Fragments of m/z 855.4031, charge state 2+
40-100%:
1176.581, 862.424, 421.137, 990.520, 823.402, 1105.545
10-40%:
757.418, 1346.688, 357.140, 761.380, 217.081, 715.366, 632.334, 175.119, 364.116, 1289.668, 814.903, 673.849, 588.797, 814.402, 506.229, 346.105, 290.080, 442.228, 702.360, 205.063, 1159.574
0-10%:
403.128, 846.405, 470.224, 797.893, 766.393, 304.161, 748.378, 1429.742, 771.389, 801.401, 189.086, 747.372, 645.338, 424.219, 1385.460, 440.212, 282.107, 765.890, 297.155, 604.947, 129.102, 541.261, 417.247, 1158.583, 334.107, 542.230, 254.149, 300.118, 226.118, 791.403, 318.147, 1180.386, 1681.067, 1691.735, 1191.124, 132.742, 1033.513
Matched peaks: 175.119: y1; 304.161: y2; 417.247: y3; 632.334: y5; 761.380: y6; 862.424: y7; 990.520: y8; 1105.545: y9; 1176.581: y10; 588.797: y10(2+); 1289.668: y11; 645.338: y11(2+); 1346.688: y12; 673.849: y12(2+); 747.372: y13(2+); 797.893: y14(2+); 217.081: b2; 364.116: b3; 421.137: b4; 1158.583: y10-18; 715.366: y13-64(2+); 765.890: y14-64(2+); 300.118: b3-64; 346.105: b3-18; 357.140: b4-64; 403.128: b4-18; 470.224: b5-64; 541.261: b6-64; 189.086: a2; 823.402: parent-64(2+); 846.405: parent-18(2+); 205.063: internal M[Oxidation]G; 318.147: internal M[Oxidation]GI; 766.393: y14-64(2+) M+1
Call: DTM[Oxidation]GIADKTENTLER, firm
Mods: oxidation on M3
Elemental formula: C68H116N20O29S
Calculated monoisotopic mass: 1708.7938 Da
Cleavages seen: 13 of 14
Protein: PHD finger protein 3 (PHF3, Q92576)
Residues: 379-393
Species: Homo sapiens
Precursor neutral mass: 1708.792 Da

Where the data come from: Organism: Homo sapiens. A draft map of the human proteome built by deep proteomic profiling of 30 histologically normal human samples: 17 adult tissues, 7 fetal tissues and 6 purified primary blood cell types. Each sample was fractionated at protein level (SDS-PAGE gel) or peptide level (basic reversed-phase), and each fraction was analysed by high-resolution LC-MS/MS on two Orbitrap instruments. The proteins underwent trypsin digestion. Fragmented by HCD.